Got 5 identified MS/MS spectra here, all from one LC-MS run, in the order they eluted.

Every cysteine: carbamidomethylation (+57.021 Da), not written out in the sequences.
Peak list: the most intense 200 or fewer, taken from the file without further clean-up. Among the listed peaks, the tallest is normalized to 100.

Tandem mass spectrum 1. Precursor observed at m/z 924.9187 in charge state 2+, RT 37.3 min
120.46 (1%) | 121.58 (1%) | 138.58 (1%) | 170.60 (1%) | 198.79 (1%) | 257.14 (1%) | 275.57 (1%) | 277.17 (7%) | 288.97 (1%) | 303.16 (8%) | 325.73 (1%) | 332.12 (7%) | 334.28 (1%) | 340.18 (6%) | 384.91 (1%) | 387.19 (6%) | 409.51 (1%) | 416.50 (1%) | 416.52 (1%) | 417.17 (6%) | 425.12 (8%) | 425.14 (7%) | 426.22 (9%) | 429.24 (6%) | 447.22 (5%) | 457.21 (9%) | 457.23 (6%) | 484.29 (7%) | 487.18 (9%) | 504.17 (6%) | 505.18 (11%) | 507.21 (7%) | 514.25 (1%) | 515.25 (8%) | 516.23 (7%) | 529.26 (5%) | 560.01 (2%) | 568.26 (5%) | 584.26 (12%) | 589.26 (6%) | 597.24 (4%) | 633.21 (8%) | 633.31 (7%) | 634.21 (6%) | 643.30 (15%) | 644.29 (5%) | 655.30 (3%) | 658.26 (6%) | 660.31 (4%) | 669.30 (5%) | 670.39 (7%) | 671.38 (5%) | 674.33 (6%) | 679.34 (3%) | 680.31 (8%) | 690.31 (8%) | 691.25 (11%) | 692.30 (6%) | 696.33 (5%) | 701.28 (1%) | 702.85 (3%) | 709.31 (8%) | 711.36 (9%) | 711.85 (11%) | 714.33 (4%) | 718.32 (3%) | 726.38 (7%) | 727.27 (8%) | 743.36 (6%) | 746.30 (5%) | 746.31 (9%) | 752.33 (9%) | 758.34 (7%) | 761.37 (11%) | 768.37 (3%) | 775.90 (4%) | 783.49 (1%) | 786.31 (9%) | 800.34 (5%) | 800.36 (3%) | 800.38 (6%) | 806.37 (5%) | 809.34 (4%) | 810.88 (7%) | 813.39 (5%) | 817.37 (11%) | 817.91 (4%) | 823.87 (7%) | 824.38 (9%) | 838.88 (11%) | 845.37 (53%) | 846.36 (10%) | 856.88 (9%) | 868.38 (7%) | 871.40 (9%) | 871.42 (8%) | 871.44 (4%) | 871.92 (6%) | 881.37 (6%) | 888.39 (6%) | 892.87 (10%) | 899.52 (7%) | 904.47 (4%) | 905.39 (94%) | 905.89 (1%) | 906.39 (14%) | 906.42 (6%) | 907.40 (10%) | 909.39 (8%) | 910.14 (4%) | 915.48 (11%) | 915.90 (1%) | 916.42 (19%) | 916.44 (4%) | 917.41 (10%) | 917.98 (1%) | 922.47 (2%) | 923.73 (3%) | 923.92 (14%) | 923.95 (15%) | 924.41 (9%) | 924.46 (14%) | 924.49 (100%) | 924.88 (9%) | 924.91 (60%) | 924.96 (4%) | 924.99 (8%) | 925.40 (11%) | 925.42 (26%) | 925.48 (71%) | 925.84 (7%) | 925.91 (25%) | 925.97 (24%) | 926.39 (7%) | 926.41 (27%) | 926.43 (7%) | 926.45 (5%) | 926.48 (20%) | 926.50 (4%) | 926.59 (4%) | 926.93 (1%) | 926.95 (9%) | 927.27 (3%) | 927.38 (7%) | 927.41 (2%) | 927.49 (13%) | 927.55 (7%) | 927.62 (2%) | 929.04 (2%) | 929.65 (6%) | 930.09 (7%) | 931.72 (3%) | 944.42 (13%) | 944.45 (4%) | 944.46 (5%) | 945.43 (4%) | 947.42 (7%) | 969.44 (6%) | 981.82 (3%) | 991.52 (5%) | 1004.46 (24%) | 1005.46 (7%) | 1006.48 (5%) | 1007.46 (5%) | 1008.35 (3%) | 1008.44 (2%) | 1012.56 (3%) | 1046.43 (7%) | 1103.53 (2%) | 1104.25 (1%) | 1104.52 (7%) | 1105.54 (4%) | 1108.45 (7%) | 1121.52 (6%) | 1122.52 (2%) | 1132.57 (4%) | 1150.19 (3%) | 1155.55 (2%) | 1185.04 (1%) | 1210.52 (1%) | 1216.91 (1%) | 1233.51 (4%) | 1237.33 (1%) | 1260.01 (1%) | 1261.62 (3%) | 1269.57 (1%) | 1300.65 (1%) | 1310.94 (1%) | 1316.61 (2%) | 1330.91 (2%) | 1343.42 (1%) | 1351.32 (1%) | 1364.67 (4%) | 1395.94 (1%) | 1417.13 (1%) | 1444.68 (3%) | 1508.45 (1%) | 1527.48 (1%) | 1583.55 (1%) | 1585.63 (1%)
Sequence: MAEGDELVVPETSDNSR
P(correct): 90%
Alternative assignments: none
Peak identities: 332.12 = b3 | 504.17 = b5 | 633.21 = b6 | 746.30 = b7 | 817.37 = a8 | 823.87 = y15(2+) | 845.37 = b8 | 905.39 = y8 | 906.39 = y8+i | 907.40 = y8+2i | 915.90 = precursor-H2O(2+) | 924.91 = precursor(2+) | 1004.46 = y9 | 1005.46 = y9+i | 1103.53 = y10

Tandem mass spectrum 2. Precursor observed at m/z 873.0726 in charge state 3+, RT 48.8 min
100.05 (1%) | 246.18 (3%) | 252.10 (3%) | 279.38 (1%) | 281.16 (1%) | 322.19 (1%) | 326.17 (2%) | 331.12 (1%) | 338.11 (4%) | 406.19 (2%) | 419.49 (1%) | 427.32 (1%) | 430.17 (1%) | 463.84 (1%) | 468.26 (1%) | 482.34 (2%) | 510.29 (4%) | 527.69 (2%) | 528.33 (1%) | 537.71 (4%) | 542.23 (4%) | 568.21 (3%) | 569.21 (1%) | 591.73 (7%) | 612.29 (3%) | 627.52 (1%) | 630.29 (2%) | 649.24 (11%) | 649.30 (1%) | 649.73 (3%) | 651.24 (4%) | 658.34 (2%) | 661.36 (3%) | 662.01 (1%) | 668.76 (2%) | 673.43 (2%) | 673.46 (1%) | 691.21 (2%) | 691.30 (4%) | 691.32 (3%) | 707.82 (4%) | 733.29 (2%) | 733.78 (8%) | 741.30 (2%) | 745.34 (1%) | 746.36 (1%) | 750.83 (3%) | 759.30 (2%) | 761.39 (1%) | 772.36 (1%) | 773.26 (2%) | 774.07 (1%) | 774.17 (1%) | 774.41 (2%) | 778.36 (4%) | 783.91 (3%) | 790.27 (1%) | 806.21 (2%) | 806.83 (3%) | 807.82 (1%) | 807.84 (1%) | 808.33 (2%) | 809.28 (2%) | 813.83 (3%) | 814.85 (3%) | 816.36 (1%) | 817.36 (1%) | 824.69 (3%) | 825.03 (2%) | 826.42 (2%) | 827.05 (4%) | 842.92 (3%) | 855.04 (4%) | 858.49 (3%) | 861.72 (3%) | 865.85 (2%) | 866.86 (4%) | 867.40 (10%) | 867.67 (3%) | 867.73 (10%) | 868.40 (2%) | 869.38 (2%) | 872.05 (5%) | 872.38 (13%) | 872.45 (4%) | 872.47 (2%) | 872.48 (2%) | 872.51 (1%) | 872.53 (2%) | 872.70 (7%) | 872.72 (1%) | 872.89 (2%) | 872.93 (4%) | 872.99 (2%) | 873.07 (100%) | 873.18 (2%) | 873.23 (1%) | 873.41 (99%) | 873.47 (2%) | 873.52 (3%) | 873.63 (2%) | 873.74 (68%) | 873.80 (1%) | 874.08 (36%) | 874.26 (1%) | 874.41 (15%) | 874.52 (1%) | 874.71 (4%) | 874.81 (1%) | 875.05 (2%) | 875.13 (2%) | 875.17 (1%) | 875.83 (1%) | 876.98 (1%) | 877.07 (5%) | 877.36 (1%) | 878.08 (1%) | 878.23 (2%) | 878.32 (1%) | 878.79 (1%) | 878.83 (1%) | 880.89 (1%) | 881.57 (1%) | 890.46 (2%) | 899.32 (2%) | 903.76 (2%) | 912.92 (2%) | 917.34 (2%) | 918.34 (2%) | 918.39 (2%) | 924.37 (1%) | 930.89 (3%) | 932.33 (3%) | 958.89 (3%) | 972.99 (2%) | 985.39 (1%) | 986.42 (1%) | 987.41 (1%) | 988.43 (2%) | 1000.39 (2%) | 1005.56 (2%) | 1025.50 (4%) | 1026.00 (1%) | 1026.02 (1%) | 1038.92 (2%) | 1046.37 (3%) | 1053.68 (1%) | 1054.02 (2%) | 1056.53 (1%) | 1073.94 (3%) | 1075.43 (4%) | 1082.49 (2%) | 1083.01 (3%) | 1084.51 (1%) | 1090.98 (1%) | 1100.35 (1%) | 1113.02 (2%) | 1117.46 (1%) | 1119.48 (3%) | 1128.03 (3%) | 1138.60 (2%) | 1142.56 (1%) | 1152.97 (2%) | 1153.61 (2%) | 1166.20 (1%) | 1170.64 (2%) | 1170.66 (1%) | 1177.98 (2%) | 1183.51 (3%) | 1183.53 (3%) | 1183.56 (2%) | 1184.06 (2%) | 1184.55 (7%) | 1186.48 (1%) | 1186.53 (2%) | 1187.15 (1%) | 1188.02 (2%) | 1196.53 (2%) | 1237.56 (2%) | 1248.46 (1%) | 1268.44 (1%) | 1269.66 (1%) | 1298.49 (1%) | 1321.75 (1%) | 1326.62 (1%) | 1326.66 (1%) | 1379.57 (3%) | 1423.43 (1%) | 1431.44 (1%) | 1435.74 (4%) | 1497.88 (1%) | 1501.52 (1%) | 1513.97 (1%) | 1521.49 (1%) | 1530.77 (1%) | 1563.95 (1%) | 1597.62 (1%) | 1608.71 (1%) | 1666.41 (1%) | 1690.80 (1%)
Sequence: NHNSDGYEHQDPAFFGQNSLLVK
P(correct): 99%
Alternative assignments: none
Peak identities: 246.18 = y2 | 252.10 = b2 | 430.17 = internal YEH | 527.69 = b9(2+) | 568.21 = b5 | 591.73 = b10(2+) | 649.24 = b11(2+) | 673.43 = y6 | 733.29 = b13(2+) | 806.83 = b14(2+) | 858.49 = y8 | 867.40 = precursor-NH3(3+) | 873.07 = precursor(3+) | 873.41 = precursor(3+)+i | 899.32 = b8-H2O | 917.34 = b8 | 918.34 = b8+i | 1005.56 = y9 | 1025.50 = y18(2+) | 1026.00 = y18(2+)+i | 1083.01 = y19(2+) | 1177.98 = b21-NH3(2+) | 1183.56 = y21(2+) | 1184.06 = y21(2+)+i | 1186.53 = b21(2+) | 1435.74 = y13

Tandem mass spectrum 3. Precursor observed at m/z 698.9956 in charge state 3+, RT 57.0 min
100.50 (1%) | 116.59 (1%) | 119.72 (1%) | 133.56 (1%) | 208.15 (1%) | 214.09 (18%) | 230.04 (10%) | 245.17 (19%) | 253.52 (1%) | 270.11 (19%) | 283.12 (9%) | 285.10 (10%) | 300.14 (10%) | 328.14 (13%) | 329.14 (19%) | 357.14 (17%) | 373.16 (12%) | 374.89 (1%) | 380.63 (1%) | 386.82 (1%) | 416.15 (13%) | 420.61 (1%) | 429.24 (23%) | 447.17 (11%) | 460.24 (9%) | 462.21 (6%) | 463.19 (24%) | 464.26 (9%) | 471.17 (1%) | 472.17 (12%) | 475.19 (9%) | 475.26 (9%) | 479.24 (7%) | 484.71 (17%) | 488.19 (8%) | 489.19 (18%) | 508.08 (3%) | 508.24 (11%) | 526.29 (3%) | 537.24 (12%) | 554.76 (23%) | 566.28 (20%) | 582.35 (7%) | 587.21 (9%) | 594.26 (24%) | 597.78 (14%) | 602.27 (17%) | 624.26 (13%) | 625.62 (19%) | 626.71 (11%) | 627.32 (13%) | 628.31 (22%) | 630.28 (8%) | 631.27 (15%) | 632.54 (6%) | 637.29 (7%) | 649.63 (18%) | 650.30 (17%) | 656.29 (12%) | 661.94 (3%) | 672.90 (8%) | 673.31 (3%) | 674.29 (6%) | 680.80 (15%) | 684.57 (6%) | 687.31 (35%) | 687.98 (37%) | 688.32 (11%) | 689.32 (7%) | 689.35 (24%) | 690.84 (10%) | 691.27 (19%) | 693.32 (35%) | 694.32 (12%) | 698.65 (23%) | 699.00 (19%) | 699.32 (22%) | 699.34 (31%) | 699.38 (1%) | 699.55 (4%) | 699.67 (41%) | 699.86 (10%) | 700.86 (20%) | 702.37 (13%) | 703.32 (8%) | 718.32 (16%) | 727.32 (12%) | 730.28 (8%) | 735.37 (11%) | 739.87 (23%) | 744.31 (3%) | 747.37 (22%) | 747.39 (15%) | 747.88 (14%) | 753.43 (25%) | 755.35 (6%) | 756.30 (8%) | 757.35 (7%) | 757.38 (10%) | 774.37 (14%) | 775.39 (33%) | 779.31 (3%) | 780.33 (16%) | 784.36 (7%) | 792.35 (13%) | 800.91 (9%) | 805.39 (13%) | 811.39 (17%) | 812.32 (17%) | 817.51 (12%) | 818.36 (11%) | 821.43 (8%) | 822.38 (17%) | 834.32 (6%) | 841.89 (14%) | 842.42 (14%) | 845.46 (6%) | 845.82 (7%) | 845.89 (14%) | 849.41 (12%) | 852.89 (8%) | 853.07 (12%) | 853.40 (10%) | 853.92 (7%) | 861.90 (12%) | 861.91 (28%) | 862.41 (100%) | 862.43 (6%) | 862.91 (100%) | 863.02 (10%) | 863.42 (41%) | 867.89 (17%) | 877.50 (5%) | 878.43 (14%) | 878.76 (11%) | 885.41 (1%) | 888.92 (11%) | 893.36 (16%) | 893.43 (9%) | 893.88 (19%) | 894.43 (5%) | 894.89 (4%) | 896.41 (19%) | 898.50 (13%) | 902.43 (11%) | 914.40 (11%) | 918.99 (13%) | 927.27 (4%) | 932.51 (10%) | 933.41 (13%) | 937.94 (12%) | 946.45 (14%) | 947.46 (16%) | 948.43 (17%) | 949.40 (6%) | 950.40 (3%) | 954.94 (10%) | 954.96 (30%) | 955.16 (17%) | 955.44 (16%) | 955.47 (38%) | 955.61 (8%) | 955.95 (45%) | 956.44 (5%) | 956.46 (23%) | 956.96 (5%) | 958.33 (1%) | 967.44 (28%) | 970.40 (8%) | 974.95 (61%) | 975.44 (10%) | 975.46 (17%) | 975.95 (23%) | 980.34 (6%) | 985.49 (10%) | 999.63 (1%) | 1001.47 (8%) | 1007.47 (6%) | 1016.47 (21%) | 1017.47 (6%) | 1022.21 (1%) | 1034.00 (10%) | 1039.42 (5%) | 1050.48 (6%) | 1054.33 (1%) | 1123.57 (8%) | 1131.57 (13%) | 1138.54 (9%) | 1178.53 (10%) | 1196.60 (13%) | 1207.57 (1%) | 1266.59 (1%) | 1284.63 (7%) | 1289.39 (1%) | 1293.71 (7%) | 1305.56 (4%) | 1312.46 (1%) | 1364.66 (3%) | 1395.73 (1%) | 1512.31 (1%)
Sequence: WWDNLNHLNQFVDHEK
P(correct): 99%
Alternative assignments: none
Peak identities: 373.16 = b2 | 475.19 = b7-NH3(2+) | 488.19 = b3 | 627.32 = y5 | 690.84 = y11(2+) | 693.32 = precursor-NH3(3+) | 699.00 = precursor(3+) | 747.37 = y12(2+) | 757.35 = y6-NH3 | 774.37 = y6 | 775.39 = b12-H2O(2+) | 784.36 = b12(2+) | 812.32 = b6-NH3 | 841.89 = b13(2+) | 852.89 = y14-H2O(2+) | 853.40 = y14-H2O(2+)+i | 861.91 = y14(2+) | 885.41 = y7-NH3 | 902.43 = y7 | 946.45 = y15-NH3(2+) | 948.43 = b7-H2O | 949.40 = b7-NH3 | 950.40 = b7-NH3+i | 954.96 = y15(2+) | 955.47 = y15(2+)+i | 974.95 = b15(2+) | 975.44 = b15(2+)+i | 975.95 = b15(2+)+2i | 1016.47 = y8 | 1017.47 = y8+i | 1266.59 = y10

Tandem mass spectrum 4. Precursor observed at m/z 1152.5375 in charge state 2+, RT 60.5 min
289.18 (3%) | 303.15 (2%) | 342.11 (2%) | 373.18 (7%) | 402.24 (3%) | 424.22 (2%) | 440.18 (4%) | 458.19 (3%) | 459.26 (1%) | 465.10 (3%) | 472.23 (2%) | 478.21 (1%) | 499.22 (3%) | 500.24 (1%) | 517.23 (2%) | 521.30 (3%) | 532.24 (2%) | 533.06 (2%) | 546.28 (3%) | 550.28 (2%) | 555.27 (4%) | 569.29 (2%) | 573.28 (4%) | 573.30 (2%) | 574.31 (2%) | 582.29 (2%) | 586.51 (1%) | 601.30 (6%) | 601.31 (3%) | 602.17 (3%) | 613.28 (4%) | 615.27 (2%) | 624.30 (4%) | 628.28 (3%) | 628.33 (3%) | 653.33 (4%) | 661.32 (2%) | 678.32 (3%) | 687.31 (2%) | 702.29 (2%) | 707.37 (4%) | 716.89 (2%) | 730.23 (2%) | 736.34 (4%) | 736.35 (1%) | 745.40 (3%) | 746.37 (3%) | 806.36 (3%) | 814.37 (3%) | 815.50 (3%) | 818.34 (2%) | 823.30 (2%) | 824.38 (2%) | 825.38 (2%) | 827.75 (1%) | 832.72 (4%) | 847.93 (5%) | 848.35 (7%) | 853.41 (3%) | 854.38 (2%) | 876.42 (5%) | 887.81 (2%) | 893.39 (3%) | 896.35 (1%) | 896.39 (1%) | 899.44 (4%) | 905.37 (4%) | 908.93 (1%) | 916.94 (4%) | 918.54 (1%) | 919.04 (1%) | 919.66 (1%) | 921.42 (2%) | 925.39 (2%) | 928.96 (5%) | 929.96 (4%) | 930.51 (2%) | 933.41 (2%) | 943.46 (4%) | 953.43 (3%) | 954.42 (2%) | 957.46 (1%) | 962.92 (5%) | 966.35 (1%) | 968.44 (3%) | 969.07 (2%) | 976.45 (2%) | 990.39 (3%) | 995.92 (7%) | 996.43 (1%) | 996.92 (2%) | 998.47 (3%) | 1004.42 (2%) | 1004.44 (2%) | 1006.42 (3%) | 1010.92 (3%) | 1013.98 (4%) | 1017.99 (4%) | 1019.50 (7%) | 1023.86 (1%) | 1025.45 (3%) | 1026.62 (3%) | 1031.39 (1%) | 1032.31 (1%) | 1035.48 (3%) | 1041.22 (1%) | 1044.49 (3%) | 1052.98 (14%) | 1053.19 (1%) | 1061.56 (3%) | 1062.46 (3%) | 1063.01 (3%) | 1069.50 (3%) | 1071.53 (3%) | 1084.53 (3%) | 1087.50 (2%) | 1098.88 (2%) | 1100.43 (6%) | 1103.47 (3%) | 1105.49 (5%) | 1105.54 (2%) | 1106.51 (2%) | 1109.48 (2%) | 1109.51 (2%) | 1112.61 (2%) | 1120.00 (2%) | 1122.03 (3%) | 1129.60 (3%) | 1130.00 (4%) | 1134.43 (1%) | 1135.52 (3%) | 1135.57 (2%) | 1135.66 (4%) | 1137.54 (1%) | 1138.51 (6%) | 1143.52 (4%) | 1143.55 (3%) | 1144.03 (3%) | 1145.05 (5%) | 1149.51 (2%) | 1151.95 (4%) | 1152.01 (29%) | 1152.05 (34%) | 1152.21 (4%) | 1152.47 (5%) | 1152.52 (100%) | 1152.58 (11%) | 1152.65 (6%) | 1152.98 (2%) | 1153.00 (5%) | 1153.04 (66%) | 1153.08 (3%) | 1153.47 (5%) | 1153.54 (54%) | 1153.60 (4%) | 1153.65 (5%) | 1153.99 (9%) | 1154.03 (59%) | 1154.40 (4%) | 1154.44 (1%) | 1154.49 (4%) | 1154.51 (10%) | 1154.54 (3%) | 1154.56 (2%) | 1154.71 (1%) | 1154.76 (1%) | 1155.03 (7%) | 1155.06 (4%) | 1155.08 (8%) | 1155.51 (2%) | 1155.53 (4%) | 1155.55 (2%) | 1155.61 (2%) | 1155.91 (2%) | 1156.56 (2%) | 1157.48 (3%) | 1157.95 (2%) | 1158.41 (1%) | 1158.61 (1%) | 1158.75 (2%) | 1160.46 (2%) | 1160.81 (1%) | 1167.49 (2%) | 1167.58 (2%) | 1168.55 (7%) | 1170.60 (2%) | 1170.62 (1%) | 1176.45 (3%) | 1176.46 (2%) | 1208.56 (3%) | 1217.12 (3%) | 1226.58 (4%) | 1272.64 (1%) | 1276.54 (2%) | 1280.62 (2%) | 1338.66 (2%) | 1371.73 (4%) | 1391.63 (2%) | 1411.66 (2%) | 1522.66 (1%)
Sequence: VTISGDYCAGITLEDYEQAAK
P(correct): 90%
Alternative assignments: none
Peak identities: 289.18 = y3 | 546.28 = y5 | 555.27 = b6-H2O | 573.28 = b6 | 736.34 = b7 | 806.36 = y7-H2O | 824.38 = y7 | 896.39 = b8 | 995.92 = y18(2+) | 996.43 = y18(2+)+i | 1006.42 = b10-H2O | 1143.52 = precursor-H2O(2+) | 1144.03 = precursor-H2O(2+)+i | 1280.62 = y11 | 1391.63 = y13-NH3

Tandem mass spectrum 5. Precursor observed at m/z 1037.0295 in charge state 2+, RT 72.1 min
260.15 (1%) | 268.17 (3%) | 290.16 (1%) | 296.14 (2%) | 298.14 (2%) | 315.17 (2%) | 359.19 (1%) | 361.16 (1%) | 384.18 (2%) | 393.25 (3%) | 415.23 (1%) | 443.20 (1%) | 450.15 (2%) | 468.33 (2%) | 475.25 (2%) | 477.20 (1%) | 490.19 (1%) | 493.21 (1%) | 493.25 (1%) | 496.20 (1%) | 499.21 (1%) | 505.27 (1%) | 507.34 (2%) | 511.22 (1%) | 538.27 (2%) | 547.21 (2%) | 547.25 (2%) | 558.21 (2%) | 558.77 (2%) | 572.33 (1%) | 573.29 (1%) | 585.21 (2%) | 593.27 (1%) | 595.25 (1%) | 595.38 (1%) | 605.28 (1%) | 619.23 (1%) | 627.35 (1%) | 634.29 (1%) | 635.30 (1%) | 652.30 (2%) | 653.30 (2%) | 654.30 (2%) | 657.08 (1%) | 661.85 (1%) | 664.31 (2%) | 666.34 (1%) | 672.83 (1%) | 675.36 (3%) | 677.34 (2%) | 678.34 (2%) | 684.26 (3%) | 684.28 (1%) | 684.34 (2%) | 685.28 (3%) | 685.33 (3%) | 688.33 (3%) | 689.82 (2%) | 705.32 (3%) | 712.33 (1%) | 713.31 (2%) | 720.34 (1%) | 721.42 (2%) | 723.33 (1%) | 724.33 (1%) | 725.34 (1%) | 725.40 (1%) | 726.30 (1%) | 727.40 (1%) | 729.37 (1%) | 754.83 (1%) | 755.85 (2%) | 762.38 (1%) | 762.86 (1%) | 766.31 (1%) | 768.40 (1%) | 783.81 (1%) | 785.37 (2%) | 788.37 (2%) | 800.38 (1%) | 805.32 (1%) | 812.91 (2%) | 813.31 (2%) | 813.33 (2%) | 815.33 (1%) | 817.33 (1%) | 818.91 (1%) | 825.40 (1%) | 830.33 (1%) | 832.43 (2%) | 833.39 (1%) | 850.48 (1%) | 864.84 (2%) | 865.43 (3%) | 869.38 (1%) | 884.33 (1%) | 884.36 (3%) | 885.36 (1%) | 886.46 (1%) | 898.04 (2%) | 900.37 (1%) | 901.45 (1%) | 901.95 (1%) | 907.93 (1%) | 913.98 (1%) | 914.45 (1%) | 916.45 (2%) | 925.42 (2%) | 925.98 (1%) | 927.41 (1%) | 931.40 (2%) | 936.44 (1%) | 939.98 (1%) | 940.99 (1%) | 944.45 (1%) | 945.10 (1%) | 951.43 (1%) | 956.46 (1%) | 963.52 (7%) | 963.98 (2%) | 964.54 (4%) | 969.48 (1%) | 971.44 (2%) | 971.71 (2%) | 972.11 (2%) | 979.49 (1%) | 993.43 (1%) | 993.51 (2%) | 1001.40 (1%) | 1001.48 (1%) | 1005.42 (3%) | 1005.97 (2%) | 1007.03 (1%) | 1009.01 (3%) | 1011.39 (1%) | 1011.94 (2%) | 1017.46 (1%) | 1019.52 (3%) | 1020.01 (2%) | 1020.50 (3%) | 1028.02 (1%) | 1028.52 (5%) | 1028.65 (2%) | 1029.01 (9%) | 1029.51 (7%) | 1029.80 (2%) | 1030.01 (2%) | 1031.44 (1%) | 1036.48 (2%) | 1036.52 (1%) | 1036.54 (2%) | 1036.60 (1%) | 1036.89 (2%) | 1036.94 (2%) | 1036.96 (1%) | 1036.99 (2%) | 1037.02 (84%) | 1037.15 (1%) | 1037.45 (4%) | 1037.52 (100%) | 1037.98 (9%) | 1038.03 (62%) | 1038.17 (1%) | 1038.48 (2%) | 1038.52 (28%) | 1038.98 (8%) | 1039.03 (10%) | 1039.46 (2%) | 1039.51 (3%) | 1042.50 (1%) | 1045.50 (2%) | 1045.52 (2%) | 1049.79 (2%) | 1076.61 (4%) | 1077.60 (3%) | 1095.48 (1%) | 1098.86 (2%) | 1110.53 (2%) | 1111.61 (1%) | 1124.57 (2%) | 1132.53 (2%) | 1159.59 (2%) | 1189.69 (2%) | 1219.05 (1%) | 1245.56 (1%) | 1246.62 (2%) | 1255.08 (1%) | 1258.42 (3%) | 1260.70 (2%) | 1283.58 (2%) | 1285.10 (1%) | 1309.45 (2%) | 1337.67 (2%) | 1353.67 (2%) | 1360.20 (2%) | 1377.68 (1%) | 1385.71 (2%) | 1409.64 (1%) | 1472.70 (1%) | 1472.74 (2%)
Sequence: GHTECVEALINQGASIFVK
P(correct): 99%
Alternative assignments: none
Peak identities: 296.14 = b3 | 393.25 = y3 | 499.21 = b9(2+) | 585.21 = b5 | 684.28 = b6 | 705.32 = b13(2+) | 721.42 = y7 | 813.31 = b7 | 884.36 = b8 | 914.45 = b17(2+) | 939.98 = y17(2+) | 963.52 = y9 | 963.98 = b18(2+) | 1028.02 = precursor-H2O(2+) | 1028.52 = precursor-NH3(2+) | 1029.01 = precursor-NH3(2+)+i | 1029.51 = precursor-NH3(2+)+2i | 1030.01 = precursor-NH3(2+)+3i | 1037.02 = precursor(2+) | 1037.52 = precursor(2+)+i | 1038.03 = precursor(2+)+2i | 1038.52 = precursor(2+)+3i | 1076.61 = y10 | 1110.53 = b10 | 1189.69 = y11 | 1409.64 = b13

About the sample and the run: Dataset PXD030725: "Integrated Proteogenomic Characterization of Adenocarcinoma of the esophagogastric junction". The specimen is from Homo sapiens. Recorded for this sample: material: esophagogastric junction tissue. Digestion protease: trypsin. Measured on autoflex.